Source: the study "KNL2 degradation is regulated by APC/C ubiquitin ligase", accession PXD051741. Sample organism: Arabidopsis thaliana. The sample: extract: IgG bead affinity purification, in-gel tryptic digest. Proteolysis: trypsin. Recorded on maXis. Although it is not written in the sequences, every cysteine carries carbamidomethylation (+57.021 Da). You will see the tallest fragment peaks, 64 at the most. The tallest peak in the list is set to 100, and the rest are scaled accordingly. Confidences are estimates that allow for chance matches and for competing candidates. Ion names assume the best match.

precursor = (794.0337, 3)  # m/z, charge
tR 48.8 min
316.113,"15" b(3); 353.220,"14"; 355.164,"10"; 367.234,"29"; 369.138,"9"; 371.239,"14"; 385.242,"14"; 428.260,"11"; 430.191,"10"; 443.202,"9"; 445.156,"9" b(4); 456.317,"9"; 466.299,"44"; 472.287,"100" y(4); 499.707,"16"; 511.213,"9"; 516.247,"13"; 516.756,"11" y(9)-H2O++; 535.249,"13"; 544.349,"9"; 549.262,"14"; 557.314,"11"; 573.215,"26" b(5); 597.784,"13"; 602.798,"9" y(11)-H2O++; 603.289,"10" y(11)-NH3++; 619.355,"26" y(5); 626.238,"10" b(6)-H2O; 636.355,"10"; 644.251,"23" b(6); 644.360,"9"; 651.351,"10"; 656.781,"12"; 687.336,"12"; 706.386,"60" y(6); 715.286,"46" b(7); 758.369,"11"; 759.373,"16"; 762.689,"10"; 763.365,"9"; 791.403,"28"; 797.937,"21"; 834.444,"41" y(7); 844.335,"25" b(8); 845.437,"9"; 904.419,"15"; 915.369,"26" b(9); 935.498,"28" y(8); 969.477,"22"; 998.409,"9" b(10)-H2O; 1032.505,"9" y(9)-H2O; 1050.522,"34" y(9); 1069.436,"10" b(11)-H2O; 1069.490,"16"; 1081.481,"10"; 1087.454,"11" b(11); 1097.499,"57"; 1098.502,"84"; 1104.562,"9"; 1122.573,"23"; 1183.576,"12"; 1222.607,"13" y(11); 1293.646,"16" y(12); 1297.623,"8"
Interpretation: ADEEQAAEATAATADTQSFPSLR
Probability correct: 99%
Molecular formula: C98H154N28O41
Explained intensity: 45%
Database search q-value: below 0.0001
Precursor neutral mass: 2379.079 Da
Order not fixed by the main ion series: A1-E3, T10-A11, T13-A14, P20-R23